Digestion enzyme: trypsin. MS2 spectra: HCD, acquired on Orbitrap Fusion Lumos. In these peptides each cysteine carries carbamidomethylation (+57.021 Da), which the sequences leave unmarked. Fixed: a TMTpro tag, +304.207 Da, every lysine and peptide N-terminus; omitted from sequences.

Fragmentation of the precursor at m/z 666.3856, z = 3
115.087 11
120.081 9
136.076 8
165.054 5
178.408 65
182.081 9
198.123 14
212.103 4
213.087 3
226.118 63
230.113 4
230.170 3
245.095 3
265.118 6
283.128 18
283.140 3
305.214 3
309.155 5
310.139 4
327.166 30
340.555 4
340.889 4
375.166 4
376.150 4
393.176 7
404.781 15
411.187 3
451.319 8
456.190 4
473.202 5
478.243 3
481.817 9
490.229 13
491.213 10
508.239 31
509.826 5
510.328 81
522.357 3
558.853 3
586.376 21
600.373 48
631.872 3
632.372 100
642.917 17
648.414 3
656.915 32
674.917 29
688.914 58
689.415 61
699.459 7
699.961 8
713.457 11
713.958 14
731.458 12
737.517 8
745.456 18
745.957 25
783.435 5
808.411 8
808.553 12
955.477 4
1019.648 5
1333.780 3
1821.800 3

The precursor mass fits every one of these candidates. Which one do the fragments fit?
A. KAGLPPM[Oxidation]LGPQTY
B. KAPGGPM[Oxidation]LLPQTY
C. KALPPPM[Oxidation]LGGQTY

Answer: B (KAPGGPM[Oxidation]LLPQTY).

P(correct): 0.99
Fragment assignments: imm. Y 136.076, y1 182.081, int PQ-CO 198.123, int PGG 212.103, int PQ 226.118, int QT 230.113, int PM[Oxidation] 245.095, y2-H2O 265.118, y2 283.128, int APGG 283.140, cleaved tag 305.214, int PGGP 309.155, int PQT 327.166, y3-H2O 393.176, b2(2+) 404.781, y3 411.187, int PGGPM[Oxidation] 456.190, b4(2+) 481.817, y4-H2O 490.229, y4-NH3 491.213, y4 508.239, b5(2+) 510.328, b6(2+) 558.853, b7(2+) 632.372, b8(2+) 688.914, b8(2+) 13C 689.415, b1 737.517, b9(2+) 745.456, b9(2+) 13C 745.957, b2 808.553, b5 1019.648